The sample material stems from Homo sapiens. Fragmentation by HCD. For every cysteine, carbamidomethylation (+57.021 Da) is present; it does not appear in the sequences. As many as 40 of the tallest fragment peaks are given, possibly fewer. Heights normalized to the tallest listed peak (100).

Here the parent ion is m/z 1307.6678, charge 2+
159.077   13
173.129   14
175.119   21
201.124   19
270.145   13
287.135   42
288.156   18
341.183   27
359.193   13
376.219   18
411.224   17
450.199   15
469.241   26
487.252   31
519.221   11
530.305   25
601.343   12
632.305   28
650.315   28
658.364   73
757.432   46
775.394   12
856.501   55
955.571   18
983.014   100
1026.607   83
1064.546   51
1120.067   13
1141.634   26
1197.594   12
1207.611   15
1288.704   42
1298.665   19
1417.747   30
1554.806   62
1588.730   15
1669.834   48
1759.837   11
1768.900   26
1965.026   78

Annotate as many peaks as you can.
y1 +R at 175.12 | y6 at 530.31 | y7 +A at 601.34 | y8 +G at 658.36 | y9 +V at 757.43 | y10 +V at 856.50 | y11 +V at 955.57 | y12 +A at 1026.61 | y13 +D at 1141.63 | y14 +F at 1288.70 | y15 +E at 1417.75 | y16 +H at 1554.81 | y17 +D at 1669.83 | y18 +V at 1768.90 | y20 +PV at 1965.03 | y20(2+) at 983.01 | y21(2+) +Y at 1064.55 | y24(2+) +SAQ at 1207.61 | b2 +SI at 201.12 | b3 +S at 288.16 | b4 +A at 359.19 | b5 +Q at 487.25 | b6 +Y at 650.32 | b11 at 1197.59 | b14 +EFD at 1588.73 | y22-NH3(2+) at 1120.07 | b3-H2O at 270.15 | b4-H2O at 341.18 | b5-H2O at 469.24 | b6-H2O at 632.31 | a2 at 173.13 | parent-H2O(2+) at 1298.67 | SA internal at 159.08 | SAQ internal at 287.14 | PVVD internal at 411.22 | SAQY internal at 450.20

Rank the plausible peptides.
SISAQYPVVDHEFDAVVVGAGGAGLR
ID confidence: 0.99